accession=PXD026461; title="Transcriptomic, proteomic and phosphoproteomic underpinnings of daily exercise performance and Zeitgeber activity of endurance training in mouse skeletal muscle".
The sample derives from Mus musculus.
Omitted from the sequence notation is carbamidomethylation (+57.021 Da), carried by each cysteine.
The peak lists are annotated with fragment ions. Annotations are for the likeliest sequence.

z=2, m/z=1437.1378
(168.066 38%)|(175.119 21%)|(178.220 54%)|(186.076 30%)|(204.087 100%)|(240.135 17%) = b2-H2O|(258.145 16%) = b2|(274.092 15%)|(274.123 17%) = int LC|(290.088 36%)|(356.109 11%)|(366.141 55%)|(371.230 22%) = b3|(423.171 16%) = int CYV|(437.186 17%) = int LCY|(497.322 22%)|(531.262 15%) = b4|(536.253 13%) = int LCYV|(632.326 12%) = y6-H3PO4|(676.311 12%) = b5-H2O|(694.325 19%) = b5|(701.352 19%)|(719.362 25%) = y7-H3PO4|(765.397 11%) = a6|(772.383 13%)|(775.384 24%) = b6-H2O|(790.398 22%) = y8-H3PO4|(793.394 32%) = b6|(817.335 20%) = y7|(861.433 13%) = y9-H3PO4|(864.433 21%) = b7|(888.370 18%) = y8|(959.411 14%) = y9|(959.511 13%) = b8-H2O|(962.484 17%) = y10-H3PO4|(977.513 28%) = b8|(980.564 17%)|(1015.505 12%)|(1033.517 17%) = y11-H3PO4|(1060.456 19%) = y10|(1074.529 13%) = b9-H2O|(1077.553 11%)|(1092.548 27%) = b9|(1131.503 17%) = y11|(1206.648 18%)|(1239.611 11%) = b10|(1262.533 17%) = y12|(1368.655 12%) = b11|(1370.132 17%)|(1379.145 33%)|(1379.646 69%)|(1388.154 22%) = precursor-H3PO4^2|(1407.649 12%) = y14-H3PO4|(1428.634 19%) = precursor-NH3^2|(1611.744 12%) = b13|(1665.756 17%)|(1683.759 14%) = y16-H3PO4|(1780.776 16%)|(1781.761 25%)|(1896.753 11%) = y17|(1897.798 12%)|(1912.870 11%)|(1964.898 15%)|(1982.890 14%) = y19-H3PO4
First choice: EKLCYVALDFENEMATAASSSS(+79.97)LEK
How sure: toss-up, 45%
Alternative assignments: EKLCYVALDFENEMATAASSS(+79.97)SLEK, long shot, 35%; EKLCYVALDFENEMATAASS(+79.97)SSLEK, long shot, 15%
Neutral mass: 2872.261 Da